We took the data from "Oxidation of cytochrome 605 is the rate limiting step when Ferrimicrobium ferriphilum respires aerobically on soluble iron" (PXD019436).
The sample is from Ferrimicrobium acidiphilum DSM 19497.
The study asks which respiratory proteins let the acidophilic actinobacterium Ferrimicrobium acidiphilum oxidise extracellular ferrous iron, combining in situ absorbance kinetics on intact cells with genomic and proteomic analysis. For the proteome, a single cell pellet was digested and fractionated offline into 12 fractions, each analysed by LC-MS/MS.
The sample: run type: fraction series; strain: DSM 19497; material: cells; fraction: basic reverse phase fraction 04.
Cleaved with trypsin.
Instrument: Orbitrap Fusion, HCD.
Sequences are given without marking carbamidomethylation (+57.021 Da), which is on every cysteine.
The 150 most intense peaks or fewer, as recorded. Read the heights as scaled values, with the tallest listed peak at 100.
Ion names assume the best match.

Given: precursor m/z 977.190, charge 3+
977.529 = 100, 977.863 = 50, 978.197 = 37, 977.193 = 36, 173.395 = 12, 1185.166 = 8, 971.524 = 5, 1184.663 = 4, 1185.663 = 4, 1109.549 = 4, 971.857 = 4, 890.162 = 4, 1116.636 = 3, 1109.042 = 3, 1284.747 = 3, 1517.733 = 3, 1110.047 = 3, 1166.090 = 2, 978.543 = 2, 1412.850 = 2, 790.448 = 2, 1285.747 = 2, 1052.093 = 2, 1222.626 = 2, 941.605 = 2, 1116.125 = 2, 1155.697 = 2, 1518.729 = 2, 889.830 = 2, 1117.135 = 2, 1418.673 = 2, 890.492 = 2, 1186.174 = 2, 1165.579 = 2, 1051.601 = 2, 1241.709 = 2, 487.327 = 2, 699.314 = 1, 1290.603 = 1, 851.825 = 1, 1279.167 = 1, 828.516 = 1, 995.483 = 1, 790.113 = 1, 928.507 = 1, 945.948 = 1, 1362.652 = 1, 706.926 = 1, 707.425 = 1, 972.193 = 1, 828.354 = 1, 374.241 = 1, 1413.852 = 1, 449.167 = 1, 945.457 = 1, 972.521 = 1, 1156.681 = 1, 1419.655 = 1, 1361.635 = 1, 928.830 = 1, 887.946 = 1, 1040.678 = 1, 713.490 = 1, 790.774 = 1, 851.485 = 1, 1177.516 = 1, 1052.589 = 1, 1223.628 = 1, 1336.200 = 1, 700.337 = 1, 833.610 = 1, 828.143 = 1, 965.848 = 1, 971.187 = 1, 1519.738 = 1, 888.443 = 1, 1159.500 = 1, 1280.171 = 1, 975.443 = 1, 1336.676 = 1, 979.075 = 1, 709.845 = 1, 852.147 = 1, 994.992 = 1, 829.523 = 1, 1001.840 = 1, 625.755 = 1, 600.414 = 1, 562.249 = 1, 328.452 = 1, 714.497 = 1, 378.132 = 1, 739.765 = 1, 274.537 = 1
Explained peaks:
| m/z | ion |
|---|---|
| 977.529 | prec^3+ iso1 |
| 977.863 | prec^3+ iso2 |
| 978.197 | prec^3+ iso3 |
| 977.193 | prec^3+ |
| 1185.166 | y21^2+ iso1 |
| 971.524 | prec-NH3^3+ |
| 1184.663 | y21^2+ |
| 1185.663 | y21^2+ iso2 |
| 1109.549 | b20^2+ iso1 |
| 971.857 | prec-NH3^3+ iso1 |
| 890.162 | y24^3+ iso1 |
| 1116.636 | y20^2+ iso1 |
| 1109.042 | b20^2+ |
| 1284.747 | y11 |
| 1517.733 | b14 |
| 1110.047 | b20^2+ iso2 |
| 1166.090 | b21^2+ iso1 |
| 1412.850 | y12 |
| 1285.747 | y11 iso1 |
| 941.605 | y8 |
| 1116.125 | y20^2+ |
| 1155.697 | y10 |
| 1518.729 | b14 iso1 |
| 889.830 | y24^3+ |
| 1117.135 | y20^2+ iso2 |
| 1418.673 | b13 |
| 890.492 | y24^3+ iso2 |
| 1186.174 | y21^2+ iso3 |
| 1165.579 | b21^2+ |
| 1051.601 | y19^2+ |
| 487.327 | y4 |
| 699.314 | b6 |
| 1290.603 | b11 |
| 851.825 | y23^3+ iso1 |
| 828.516 | y7 |
| 706.926 | y12^2+ |
| 707.425 | y12^2+ iso1 |
| 972.193 | prec-NH3^3+ iso2 |
| 828.354 | b7 |
| 374.241 | y3 |
| 1413.852 | y12 iso1 |
| 449.167 | b4 |
| 945.457 | b17^2+ |
| 972.521 | prec-NH3^3+ iso3 |
| 1361.635 | b12 |
| 887.946 | b16^2+ |
| 1040.678 | y9 |
| 713.490 | y6 |
| 851.485 | y23^3+ |
| 1177.516 | b10 |
| 971.187 | prec-H2O^3+ |
| 1519.738 | b14 iso2 |
| 888.443 | b16^2+ iso1 |
| 1159.500 | b10-H2O |
| 975.443 | b8 |
| 709.845 | b13^2+ |
| 994.992 | b18^2+ |
| 829.523 | y7 iso1 |
| 600.414 | y5 |
| 562.249 | b5 |
| 714.497 | y6 iso1 |
| 378.132 | b3 |
Interpretation: FDDALHEFTTIAGVKEDVIDIILNLK
Estimated probability: 99%
Mods: none
Monoisotopic mass: 2928.5484 Da
Intensity explained: 88%
Backbone bonds with an ion: 21 of 25
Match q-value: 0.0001
Protein's organism: Ferrimicrobium acidiphilum
Precursor neutral mass: 2928.548 Da